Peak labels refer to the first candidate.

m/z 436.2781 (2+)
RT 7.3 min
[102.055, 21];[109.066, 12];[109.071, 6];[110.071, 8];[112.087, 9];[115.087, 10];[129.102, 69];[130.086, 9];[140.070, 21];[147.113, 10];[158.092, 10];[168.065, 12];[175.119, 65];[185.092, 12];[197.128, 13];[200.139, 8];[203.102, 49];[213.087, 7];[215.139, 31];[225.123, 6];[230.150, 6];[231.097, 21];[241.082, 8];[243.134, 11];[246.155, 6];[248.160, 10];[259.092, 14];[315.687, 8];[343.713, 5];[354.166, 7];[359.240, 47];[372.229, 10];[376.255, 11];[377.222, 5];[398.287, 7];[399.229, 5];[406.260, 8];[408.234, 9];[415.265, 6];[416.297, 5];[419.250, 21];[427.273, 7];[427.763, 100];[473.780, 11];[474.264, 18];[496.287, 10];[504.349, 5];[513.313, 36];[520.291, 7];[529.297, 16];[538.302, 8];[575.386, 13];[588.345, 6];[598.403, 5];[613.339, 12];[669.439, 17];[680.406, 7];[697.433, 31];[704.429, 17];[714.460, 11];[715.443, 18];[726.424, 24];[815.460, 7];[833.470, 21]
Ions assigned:
| m/z | ion |
|---|---|
| 175.119 | y1+ |
| 246.155 | y2+ |
| 359.240 | y3+ |
| 474.264 | y4+ |
| 315.687 | y5++ |
| 372.229 | y6++ |
| 398.287 | b3+ |
| 513.313 | b4+ |
| 697.433 | b6+ |
| 158.092 | y1-NH3+ |
| 613.339 | y5-NH3+ |
| 726.424 | y6-NH3+ |
| 496.287 | b4-NH3+ |
| 680.406 | b6-NH3+ |
| 669.439 | a6+ |
| 427.273 | prec-H2O++ |
| 427.763 | prec-NH3++ |
| 112.087 | R-NH3 immonium |
Likeliest peptide: KLRDIAR
Estimated confidence: 99%
Molecular formula: C37H70N14O10
Calculated mass: 870.5399 Da
Precursor error: +2.0 ppm
Matched intensity: 41%
Cleavages seen: 6 of 6
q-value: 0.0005
Species: Homo sapiens
Residues the ladder does not order: none

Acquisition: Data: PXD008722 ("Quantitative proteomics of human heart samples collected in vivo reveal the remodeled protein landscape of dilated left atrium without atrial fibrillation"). organism=Homo sapiens. Sample details: material: right atrium biopsy; clinical group: mitral valve regurgitation; fraction: 4. The proteins were cleaved with trypsin. Spectra were acquired by HCD fragmentation; the instrument was Q Exactive.